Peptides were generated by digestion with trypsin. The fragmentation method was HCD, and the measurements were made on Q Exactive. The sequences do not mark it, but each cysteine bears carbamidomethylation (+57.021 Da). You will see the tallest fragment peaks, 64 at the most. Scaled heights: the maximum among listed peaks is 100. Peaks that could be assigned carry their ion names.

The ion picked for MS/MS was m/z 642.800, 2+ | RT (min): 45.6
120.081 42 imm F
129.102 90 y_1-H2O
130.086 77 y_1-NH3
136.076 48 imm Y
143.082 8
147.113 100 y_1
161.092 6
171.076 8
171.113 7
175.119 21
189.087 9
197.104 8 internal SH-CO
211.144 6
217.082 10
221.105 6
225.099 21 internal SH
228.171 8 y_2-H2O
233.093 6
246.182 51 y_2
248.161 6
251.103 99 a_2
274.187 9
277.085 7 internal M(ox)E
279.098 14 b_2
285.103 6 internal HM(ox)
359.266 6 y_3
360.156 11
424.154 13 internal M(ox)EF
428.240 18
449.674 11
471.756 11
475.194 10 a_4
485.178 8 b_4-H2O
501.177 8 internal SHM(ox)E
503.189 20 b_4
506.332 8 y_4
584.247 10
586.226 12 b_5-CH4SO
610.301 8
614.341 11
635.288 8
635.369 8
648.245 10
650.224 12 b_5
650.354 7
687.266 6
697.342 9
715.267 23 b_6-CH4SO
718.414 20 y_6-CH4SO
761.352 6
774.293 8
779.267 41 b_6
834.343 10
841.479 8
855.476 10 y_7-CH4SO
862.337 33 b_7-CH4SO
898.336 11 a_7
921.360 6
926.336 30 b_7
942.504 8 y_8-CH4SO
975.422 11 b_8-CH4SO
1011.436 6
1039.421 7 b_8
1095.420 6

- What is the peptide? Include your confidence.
  - DYSHM(ox)EFIVK (99%)

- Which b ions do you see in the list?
  b2, b4, b5, b6, b7 and b8.